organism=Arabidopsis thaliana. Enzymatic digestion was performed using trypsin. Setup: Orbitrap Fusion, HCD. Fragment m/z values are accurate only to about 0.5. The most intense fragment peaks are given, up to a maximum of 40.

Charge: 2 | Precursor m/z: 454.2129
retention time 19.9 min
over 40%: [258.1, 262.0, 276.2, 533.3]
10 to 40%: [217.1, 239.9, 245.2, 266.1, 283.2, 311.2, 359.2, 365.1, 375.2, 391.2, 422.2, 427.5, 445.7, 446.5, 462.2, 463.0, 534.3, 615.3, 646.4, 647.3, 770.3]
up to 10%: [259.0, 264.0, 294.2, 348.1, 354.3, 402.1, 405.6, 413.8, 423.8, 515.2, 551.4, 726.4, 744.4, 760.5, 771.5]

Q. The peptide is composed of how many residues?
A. Residue count: 8.

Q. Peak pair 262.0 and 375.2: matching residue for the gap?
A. Difference 113.2, in line with leucine or isoleucine (L/I) (residue mass 113.1).

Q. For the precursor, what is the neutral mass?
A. The value is 906.411 Da, the product of (m/z − 1.00728) and 2.

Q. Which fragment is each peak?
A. 533.3 is y5; 258.1 is y2-H2O or y5-H2O^2+; 262.0 is b2; 276.2 is y2; 375.2 is b3; 462.2 is y4; 534.3 is y5 isotope; 646.4 is y6; 391.2 is y3; 615.3 is b6-NH3; 760.5 is y7; 515.2 is y5-H2O

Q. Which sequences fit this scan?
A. M[Oxidation]NIAADEK (confident, 99%)